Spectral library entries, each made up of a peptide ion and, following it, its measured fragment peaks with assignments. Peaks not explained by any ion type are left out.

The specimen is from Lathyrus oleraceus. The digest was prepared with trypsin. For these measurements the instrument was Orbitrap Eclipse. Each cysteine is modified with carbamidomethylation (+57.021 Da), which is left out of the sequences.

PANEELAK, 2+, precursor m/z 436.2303
(84.044, 4) [immonium E-H2O]
(84.081, 32) [immonium K-NH3]
(86.096, 20) [immonium L/I]
(102.055, 4) [immonium E]
(129.102, 43) [y1-H2O]
(130.086, 33) [y1-NH3]
(141.102, 82) [a2]
(147.113, 44) [y1]
(158.092, 2) [int AN-CO]
(169.097, 32) [b2]
(186.087, 5) [int AN]
(200.139, 7) [y2-H2O]
(201.123, 4) [y2-NH3]
(216.098, 2) [int NE-CO]
(218.150, 33) [y2]
(226.082, 5) [int NE-H2O]
(243.135, 2) [int EL]
(244.093, 21) [int NE]
(259.092, 6) [int EE]
(283.140, 17) [b3]
(315.130, 8) [int ANE]
(331.234, 26) [y3]
(354.167, 4) [int EEL-H2O]
(355.125, 4) [int NEE-H2O]
(372.177, 6) [int EEL]
(373.135, 29) [int NEE]
(384.187, 4) [a4]
(395.155, 2) [b4-NH3]
(412.183, 16) [b4]
(427.221, 2) [precursor-H2O^2]
(427.717, 6) [precursor-NH3^2]
(442.267, 5) [y4-H2O]
(444.173, 19) [int ANEE]
(460.277, 15) [y4]
(486.219, 14) [int NEEL]
(513.231, 5) [a5]
(523.215, 3) [b5-H2O]
(524.198, 8) [b5-NH3]
(541.225, 28) [b5]
(571.308, 5) [y5-H2O]
(589.319, 14) [y5]
(637.281, 4) [b6-NH3]
(654.308, 8) [b6]
(686.334, 9) [y6-NH3]
(703.361, 66) [y6]
(756.390, 3) [y7-H2O]
(757.371, 4) [y7-NH3]
(774.398, 100) [y7]
How sure: confident

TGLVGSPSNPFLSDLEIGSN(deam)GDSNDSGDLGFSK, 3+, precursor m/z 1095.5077
(120.080, 11) [immonium F]
(129.101, 15) [y1-H2O]
(147.112, 13) [y1]
(201.123, 14) [int LS]
(215.139, 8) [int LE-CO]
(216.134, 13) [y2-H2O]
(217.133, 12) [int PF-CO]
(234.144, 60) [y2]
(243.133, 17) [int LE]
(245.128, 13) [int PF]
(272.160, 59) [b3]
(281.126, 8) [int PSN-H2O]
(288.082, 12) [int N(deam)GD]
(299.135, 18) [int PSN]
(316.150, 18) [int LSD]
(343.234, 11) [a4]
(358.160, 12) [int DLE]
(358.213, 12) [int PFL]
(371.230, 27) [b4]
(375.116, 10) [int SN(deam)GD]
(381.214, 23) [y3]
(432.137, 10) [int DSND]
(438.235, 96) [y4]
(445.194, 20) [int SDLE]
(487.289, 11) [a6]
(497.271, 25) [b6-H2O]
(515.280, 35) [b6]
(543.260, 14) [int PSNPF]
(551.320, 84) [y5]
(560.274, 34) [int PFLSD]
(656.342, 16) [int PSNPFL]
(666.346, 20) [y6]
(673.355, 8) [int PFLSDL]
(707.302, 9) [y14^2]
(723.369, 44) [y7]
(750.811, 22) [y15^2]
(770.318, 10) [y16-H2O^2]
(770.818, 11) [y16-NH3^2]
(779.328, 17) [y16^2]
(795.400, 27) [b9-H2O]
(796.391, 23) [b9-NH3]
(810.402, 79) [y8]
(813.412, 49) [b9]
(835.862, 17) [y17^2]
(910.463, 8) [b10]
(925.429, 41) [y9]
(1039.481, 45) [y10]
(1057.539, 32) [b11]
(1108.498, 9) [y11-H2O]
(1126.506, 75) [y11]
(1152.600, 14) [b12-H2O]
(1170.615, 28) [b12]
(1241.536, 36) [y12]
(1257.643, 10) [b13]
(1298.554, 59) [y13]
(1372.680, 42) [b14]
(1395.579, 9) [y14-H2O]
(1413.584, 59) [y14]
(1482.611, 10) [y15-H2O]
(1485.755, 8) [b15]
(1500.613, 38) [y15]
(1539.624, 25) [y16-H2O]
(1557.639, 100) [y16]
(1596.781, 10) [b16-H2O]
(1614.809, 14) [b16]
(1670.723, 20) [y17]
How sure: confident

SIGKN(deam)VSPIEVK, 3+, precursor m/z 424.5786
(129.102, 42) [y1-H2O]
(130.086, 9) [y1-NH3]
(143.118, 2) [int IG-CO]
(147.113, 14) [y1]
(169.098, 3) [int VS-H2O]
(171.113, 2) [int IG]
(173.129, 100) [a2]
(183.112, 2) [b2-H2O]
(183.149, 16) [int PI-CO]
(186.124, 17) [int GK]
(187.108, 4) [int VS]
(201.123, 11) [b2]
(211.144, 10) [int PI]
(215.139, 3) [int IE-CO]
(228.172, 2) [y2-H2O]
(243.134, 5) [int IE]
(246.182, 19) [y2]
(293.185, 15) [y5^2]
(298.177, 2) [int SPI]
(301.151, 12) [int GKN(deam)]
(302.136, 2) [int N(deam)VS]
(340.187, 28) [int PIE]
(357.214, 20) [y3-H2O]
(375.225, 14) [y3]
(386.239, 2) [b4]
(400.220, 5) [int GKN(deam)V]
(414.235, 3) [int IGKN(deam)]
(427.220, 6) [int SPIE]
(430.228, 2) [int KN(deam)VS]
(439.257, 9) [int PIEV]
(483.259, 4) [b5-H2O]
(488.309, 13) [y4]
(501.269, 7) [b5]
(536.307, 6) [y10^2]
(572.339, 3) [a6]
(582.324, 2) [b6-H2O]
(585.362, 41) [y5]
(600.336, 10) [b6]
(669.360, 2) [b7-H2O]
(672.394, 16) [y6]
(687.368, 4) [b7]
(771.462, 8) [y7]
(868.482, 2) [y8-H2O]
(886.489, 20) [y8]
How sure: confident

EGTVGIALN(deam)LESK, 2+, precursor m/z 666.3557
(129.102, 22) [y1-H2O]
(130.086, 8) [y1-NH3]
(147.113, 12) [y1]
(169.061, 10) [b2-H2O]
(187.072, 6) [b2]
(234.145, 19) [y2]
(242.150, 8) [int GIA]
(270.109, 25) [b3-H2O]
(288.120, 17) [b3]
(315.167, 6) [int GTVG]
(345.177, 12) [y3-H2O]
(363.188, 14) [y3]
(369.178, 15) [b4-H2O]
(426.200, 26) [b5-H2O]
(476.272, 29) [y4]
(539.284, 11) [b6-H2O]
(591.300, 47) [y5]
(610.319, 6) [b7-H2O]
(704.385, 30) [y6]
(775.423, 77) [y7]
(888.506, 20) [y8]
(945.530, 100) [y9]
(1044.595, 16) [y10]
How sure: confident

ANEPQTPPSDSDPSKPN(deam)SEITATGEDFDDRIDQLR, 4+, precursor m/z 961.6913
(169.060, 4) [b2-NH3]
(175.119, 2) [y1]
(185.092, 2) [int PS]
(186.087, 7) [b2]
(198.123, 2) [int PQ-CO]
(213.087, 1) [int DP]
(226.119, 13) [int PQ]
(230.114, 1) [int QT]
(244.093, 1) [int NE]
(298.104, 4) [b3-NH3]
(309.156, 4) [int PQT-H2O]
(313.187, 4) [int PSK]
(315.130, 5) [b3]
(327.167, 13) [int PQT]
(395.157, 1) [b4-NH3]
(397.172, 3) [int PPSD]
(400.741, 6) [y6^2]
(416.262, 8) [y3]
(458.255, 7) [y7^2]
(502.179, 3) [int PSDSD]
(540.244, 1) [b5]
(589.303, 6) [y9^2]
(599.232, 16) [int PPSDSD]
(613.298, 1) [a6]
(623.280, 2) [b6-H2O]
(624.267, 2) [b6-NH3]
(641.290, 7) [b6]
(646.817, 8) [y10^2]
(765.023, 1) [y20^3]
(800.477, 2) [y6]
(807.720, 3) [y21^3]
(869.086, 10) [y23^3]
(869.413, 17) [y23^3 M+1]
(883.164, 7) [y32^4]
(883.412, 13) [y32^4 M+1]
(915.499, 2) [y7]
(936.438, 3) [y25^3]
(974.777, 1) [y26^3]
(997.476, 2) [y17^2]
(1003.788, 3) [y27^3]
(1036.143, 16) [y28^3]
(1040.994, 10) [y18^2]
(1068.494, 100) [y29^3]
(1098.508, 2) [y19^2]
(1102.178, 17) [y30^3]
(1138.032, 2) [y20-H2O^2]
(1147.033, 28) [y20^2]
(1177.214, 8) [y32^3]
(1211.078, 1) [y21^2]
(1292.617, 1) [y10]
(1294.116, 2) [y23-H2O^2]
(1303.123, 23) [y23^2]
(1404.151, 3) [y25^2]
(1553.701, 3) [y28^2]
(1602.228, 2) [y29^2]
How sure: confident

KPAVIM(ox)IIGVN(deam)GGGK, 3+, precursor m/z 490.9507
(129.102, 22) [y1-H2O]
(130.086, 8) [y1-NH3]
(143.118, 11) [int AV-CO]
(147.112, 12) [y1]
(169.097, 4) [int PA]
(171.112, 3) [int AV]
(186.124, 6) [y2-H2O]
(204.134, 5) [y2]
(233.131, 3) [int IM(ox)-CO]
(261.126, 5) [int IM(ox)]
(261.156, 10) [y3]
(268.165, 6) [int PAV]
(318.178, 33) [y4]
(328.694, 29) [b6^2]
(381.250, 3) [int PAVI]
(396.261, 13) [b4]
(416.181, 4) [y5-NH3]
(433.205, 64) [y5]
(481.350, 3) [a5]
(509.345, 55) [b5]
(528.283, 5) [int PAVIM(ox)]
(532.273, 12) [y6]
(589.295, 100) [y7]
(592.382, 16) [b6-CH4SO]
(656.380, 48) [b6]
(702.379, 28) [y8]
(705.466, 16) [b7-CH4SO]
(741.468, 10) [a7]
(769.464, 48) [b7]
(815.462, 10) [y9]
How sure: confident